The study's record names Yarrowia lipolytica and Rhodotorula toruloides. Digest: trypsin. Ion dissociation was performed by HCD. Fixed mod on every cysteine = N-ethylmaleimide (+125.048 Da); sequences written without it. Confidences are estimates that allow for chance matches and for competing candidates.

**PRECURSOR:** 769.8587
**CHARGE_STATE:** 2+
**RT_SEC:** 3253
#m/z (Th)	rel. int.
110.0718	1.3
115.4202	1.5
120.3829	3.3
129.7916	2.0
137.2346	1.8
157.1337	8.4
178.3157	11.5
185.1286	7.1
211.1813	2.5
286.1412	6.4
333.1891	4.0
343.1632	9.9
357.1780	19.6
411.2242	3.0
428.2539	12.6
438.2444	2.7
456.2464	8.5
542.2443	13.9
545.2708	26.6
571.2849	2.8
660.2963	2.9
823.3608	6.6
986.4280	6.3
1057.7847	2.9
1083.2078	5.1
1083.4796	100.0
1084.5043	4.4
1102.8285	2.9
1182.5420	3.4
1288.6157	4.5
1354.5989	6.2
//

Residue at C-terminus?
The residue is arginine (R).

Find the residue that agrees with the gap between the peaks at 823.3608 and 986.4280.
The interval measures 163.0672 and matches tyrosine (Y), residue mass 163.0633.

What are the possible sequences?
ALGDVPYYDPDASR
Estimated confidence: high

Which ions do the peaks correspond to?
1083.48 y9; 545.27 y5; 357.18 b4; 542.24 y9^2; 428.25 a5; 456.25 b5; 157.13 a2; 185.13 b2; 823.36 y7; 286.14 internal-LGD; 986.43 y8; 1354.60 y12; 333.19 y3; 1182.54 y10; 660.30 y6

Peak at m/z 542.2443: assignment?
The ion y9^2 gives the peak at m/z 542.2443; it corresponds to the last 9 residues (PYYDPDASR), charge 2+.

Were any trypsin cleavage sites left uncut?
None.

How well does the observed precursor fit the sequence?
The m/z should be 769.8597 in theory, so the error is -1.3 ppm.